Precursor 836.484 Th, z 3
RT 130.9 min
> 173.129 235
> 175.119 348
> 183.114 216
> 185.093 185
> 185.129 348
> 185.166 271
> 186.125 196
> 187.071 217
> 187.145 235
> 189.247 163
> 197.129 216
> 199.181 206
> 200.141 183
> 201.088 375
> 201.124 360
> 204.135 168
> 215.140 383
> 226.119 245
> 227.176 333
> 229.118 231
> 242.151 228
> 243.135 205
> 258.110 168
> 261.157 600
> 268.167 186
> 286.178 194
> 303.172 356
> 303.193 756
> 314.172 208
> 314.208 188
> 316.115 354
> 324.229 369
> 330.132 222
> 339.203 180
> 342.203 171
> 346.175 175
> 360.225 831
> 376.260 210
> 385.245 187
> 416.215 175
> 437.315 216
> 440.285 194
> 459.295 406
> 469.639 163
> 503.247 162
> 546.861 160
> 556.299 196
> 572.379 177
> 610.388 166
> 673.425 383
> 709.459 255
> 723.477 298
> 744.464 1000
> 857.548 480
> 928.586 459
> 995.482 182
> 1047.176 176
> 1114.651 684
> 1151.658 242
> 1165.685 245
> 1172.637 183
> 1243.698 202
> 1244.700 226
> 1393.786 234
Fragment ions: y2 +NK (261.157) | y3 +V (360.225) | y4 +V (459.295) | y5 +L (572.379) | y6 +T (673.425) | y7 +A (744.464) | y8 +L (857.548) | y9 +A (928.586) | y11 +GE (1114.651) | y12 +E (1243.698) | b6 (610.388) | b7 +I (723.477) | b11 (1165.685) | b13 +VE (1393.786) | int(GEA) (258.110) | int(LAT-H2O) (268.167) | int(LAT) (286.178) | int(VAE[+14.0157]) (314.172) | int(TLV) (314.208) | int(EGE) (316.115) | int(PLL) (324.229) | int(ATLV) (385.245) | int(PLLI) (437.315) | y12 isotope (1244.700)
Top hit: SGK[+14.0157]PLLIVAE[+14.0157]EVEGEALATLVVNK [unlikely]; else SGK[+14.0157]PLLIVAEE[+14.0157]VEGEALATLVVNK [unlikely]; else SGKPLLIVAE[+14.0157]E[+14.0157]VEGEALATLVVNK [unlikely]
Same sequence; the site is what is uncertain.
Observed mass: 2506.430 Da

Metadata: Digest: trypsin. Fragmentation was carried out by HCD, with Q Exactive HF as the instrument.